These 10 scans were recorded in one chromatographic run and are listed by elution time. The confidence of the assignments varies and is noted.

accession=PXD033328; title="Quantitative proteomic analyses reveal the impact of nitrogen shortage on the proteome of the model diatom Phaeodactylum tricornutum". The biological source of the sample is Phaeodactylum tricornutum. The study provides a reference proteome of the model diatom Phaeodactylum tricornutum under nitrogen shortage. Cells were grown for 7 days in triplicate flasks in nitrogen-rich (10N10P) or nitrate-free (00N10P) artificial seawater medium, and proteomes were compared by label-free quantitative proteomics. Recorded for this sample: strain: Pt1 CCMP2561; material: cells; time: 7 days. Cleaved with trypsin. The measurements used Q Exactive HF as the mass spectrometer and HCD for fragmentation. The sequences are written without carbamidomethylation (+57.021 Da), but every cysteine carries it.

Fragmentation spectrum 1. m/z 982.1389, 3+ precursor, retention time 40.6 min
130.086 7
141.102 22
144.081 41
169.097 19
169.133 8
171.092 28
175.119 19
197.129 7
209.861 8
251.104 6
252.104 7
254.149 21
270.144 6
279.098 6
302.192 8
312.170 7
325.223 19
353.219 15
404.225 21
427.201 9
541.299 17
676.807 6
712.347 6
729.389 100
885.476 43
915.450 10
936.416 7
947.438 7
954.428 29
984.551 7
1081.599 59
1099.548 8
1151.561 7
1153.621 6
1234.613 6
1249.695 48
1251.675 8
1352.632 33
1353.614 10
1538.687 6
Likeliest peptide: TTEGGGVHGGTPGANEN(deam)GTPAPVGVPLDQTR, 70%; or TTEGGGVHGGTPGAN(deam)ENGTPAPVGVPLDQTR, 15%
Source protein: Uncharacterized protein (PTTT1_LOCUS10466, A0A8J9S4M6)
Assignments under the best match: int. PA-CO (141.102), int. PA (169.097), int. PV-CO (169.133), y1 (175.119), int. PV (197.129), int. PVG (254.149), int. TPA (270.144), int. PVGV (353.219), y3 (404.225), y10²⁺ (541.299), y6 (729.389), y8 (885.476), b11-H2O (936.416), b11 (954.428), y9 (984.551), y10 (1081.599), y12 (1249.695)

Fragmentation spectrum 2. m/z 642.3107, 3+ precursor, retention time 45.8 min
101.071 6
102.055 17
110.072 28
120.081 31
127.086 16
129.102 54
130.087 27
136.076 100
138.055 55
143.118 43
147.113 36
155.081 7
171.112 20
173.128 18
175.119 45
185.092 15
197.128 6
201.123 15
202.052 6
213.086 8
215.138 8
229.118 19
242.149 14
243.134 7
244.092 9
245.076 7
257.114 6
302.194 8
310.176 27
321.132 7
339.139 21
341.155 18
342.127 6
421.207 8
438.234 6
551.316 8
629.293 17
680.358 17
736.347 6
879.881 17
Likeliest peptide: SNHPGGTAYDELELQYK with an M+3 precursor, 90%
Molecular formula: C84H124N22O30; Theoretical neutral mass: 1920.8854 Da; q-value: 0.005; Source protein: Uncharacterized protein (PTTT1_LOCUS11186, A0A8J9S2D3)
Assignments: imm(Q) (101.071), imm(E) (102.055), imm(H) (110.072), y1-H2O (129.102), y1-NH3 (130.087), imm(Y) (136.076), y1 (147.113), y2 (310.176), b3-H2O (321.132), b3 (339.139), y3-NH3 (421.207), y3 (438.234), y4 (551.316), y5 (680.358), b16-NH3²⁺ (879.881)

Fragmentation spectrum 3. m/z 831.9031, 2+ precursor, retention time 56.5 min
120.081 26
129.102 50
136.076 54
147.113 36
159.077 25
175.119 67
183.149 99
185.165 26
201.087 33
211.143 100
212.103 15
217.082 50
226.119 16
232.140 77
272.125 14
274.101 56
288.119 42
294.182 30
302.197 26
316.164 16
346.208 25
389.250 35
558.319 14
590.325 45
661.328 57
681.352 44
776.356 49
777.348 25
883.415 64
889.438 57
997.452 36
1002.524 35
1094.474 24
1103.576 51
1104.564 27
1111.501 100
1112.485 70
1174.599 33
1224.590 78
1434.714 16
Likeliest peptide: TDAEAATLLDSNIDGR with an M+1 precursor, 99%
Molecular formula: C67H112N20O29; Theoretical neutral mass: 1660.7904 Da; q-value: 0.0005; Source protein: Isocitrate lyase (PHATRDRAFT_51088, B7G518)
Assignments: y1 (175.119), b2 (217.082), y2 (232.140), int. AEA (272.125), b3 (288.119), y6 (661.328), y7 (776.356), y8 (889.438), y9 (1002.524), y10 (1103.576), y11 (1174.599)

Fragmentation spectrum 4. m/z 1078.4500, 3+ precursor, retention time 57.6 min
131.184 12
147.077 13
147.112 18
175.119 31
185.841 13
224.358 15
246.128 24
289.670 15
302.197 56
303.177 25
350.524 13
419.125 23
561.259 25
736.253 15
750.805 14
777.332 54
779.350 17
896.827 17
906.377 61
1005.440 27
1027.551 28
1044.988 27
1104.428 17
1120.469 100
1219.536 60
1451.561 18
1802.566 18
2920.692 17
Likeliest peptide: ITECEESGLENDM(ox)SQCLVDVETDEEQR with an M+2 precursor, 85%
Molecular formula: C126H203N35O58S3; Theoretical neutral mass: 3230.3173 Da; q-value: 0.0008; Source protein: Uncharacterized protein (PTTT1_LOCUS19524, A0A8J9TKH5)
Assignments: y1 (175.119), y2 (303.177), y4 (561.259), y6 (777.332), y7 (906.377), y8 (1005.440), y9 (1120.469), y10 (1219.536)

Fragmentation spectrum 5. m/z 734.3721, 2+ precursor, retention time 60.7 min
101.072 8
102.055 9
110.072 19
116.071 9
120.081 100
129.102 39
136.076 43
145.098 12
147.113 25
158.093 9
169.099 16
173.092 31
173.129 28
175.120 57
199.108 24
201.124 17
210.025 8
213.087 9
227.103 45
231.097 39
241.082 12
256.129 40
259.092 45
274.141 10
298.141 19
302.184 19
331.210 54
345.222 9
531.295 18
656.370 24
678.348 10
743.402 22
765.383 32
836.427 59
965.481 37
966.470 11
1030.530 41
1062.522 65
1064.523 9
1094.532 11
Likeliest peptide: TATVGFM(ox)SPLDGVR with an M+1 precursor, 99%
Molecular formula: C63H103N17O21S; Theoretical neutral mass: 1465.7235 Da; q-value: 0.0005; Source protein: peptide-methionine (S)-S-oxide reductase (PTTT1_LOCUS25920, A0A8J9TDY2)
Assignments: imm(F) (120.081), a2 (145.098), y1-NH3 (158.093), b2 (173.092), y1 (175.120), b3-H2O (256.129), b3 (274.141), y3 (331.210), y6 (656.370), y7 (743.402), y10-CH4SO (1030.530), y10 (1094.532)

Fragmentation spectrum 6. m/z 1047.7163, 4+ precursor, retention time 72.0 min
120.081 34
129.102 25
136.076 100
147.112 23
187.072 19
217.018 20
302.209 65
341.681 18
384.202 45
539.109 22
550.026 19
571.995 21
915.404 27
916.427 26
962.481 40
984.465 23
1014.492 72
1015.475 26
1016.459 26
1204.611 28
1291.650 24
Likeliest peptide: FVHVSTDEVYGEGEDFETDPM(ox)SEEHVLEPTNPYAATK with an M+2 precursor, 60%
Assignments: imm(F) (120.081), y1-H2O (129.102), imm(Y) (136.076), y1 (147.112), int. GE (187.072), b3 (384.202), b8 (915.404), y9 (962.481), b9 (1014.492), y18²⁺ (1015.475), y11 (1204.611)

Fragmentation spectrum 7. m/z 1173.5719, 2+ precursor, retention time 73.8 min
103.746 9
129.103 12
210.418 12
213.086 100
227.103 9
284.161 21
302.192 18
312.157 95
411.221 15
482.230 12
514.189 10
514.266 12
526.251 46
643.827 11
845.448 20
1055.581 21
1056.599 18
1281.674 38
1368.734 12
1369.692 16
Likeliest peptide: STPDVVDFDSPEPLSNIQQQK with an M+2 precursor, 60%
Assignments: y1-H2O (129.103), int. PDV (312.157), int. PDVV (411.221), b5-H2O (482.230), y4-NH3 (514.266), int. PDVVD (526.251), y7 (845.448), y9 (1055.581), y11 (1281.674), y12 (1368.734)

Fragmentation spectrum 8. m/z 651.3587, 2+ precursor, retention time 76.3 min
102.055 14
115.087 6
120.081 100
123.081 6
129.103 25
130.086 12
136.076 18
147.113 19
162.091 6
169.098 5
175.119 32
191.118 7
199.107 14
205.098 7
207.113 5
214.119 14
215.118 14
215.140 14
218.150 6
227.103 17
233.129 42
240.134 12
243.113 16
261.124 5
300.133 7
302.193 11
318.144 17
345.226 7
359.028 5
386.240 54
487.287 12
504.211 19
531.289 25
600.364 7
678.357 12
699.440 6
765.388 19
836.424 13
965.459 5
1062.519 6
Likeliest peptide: (ac)-AFGADVVLTPAAK, 90%
Molecular formula: C60H96N14O18; Theoretical neutral mass: 1300.7027 Da; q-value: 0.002; Source protein: Tryptophan synthase beta chain-like PALP domain-containing protein (PTTT1_LOCUS30265, A0A8J9T8I4)
Assignments: imm(F) (120.081), y1-H2O (129.103), y1-NH3 (130.086), y1 (147.113), int. PA (169.098), int. TP (199.107), int. FG (205.098), int. LT (215.140), y2 (218.150), a2 (233.129), int. PAA (240.134), b2-H2O (243.113), b2 (261.124), b3-H2O (300.133), b3 (318.144), y4 (386.240), y5 (487.287), b5 (504.211), y7 (699.440)

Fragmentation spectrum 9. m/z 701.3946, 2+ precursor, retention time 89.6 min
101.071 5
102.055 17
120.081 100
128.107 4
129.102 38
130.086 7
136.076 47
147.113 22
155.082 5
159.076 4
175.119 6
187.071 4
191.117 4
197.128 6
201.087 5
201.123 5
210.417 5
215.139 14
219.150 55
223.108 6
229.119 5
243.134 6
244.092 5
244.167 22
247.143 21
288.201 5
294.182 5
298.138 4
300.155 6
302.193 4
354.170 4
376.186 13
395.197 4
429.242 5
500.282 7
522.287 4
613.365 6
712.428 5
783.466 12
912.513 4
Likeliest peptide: FVELEAVLANAPK with an M+1 precursor, 99%
Molecular formula: C65H105N15O19; Theoretical neutral mass: 1399.7711 Da; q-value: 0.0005; Source protein: Uncharacterized protein (PHATRDRAFT_34270, B7FVK0)
Assignments: imm(E) (102.055), imm(F) (120.081), y1-H2O (129.102), y1-NH3 (130.086), y1 (147.113), int. EA (201.087), int. VE-CO (201.123), int. EL-CO (215.139), a2 (219.150), int. VE (229.119), int. EL (243.134), y2 (244.167), b2 (247.143), int. EAV (300.155), b3 (376.186), y4 (429.242), y5 (500.282), y6 (613.365), y7 (712.428), y8 (783.466), y9 (912.513)

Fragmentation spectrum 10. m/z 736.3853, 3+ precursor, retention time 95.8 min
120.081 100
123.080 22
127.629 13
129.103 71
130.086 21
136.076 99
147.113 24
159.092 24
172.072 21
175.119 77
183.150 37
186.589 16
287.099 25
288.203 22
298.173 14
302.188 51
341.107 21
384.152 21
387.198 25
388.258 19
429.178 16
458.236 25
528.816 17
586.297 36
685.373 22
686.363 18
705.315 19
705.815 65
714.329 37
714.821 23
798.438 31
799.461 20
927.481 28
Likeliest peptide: GNDAAPISGNGVLIELVQAPDR with an M+1 precursor, 55%; or GNDAAPISGN(deam)GVLIELVQAPDR, 35%
A deamidated peptide is hard to tell from a heavier isotope of the unmodified one.
Source protein: VOC domain-containing protein (PHATR_46728, B5Y3L3)
Assignments under the best match: b2 (172.072), y1 (175.119), b3 (287.099), b4-NH3 (341.107), y3 (387.198), b5 (429.178), y4 (458.236), y5 (586.297), y6 (685.373), y7 (798.438), y8 (927.481)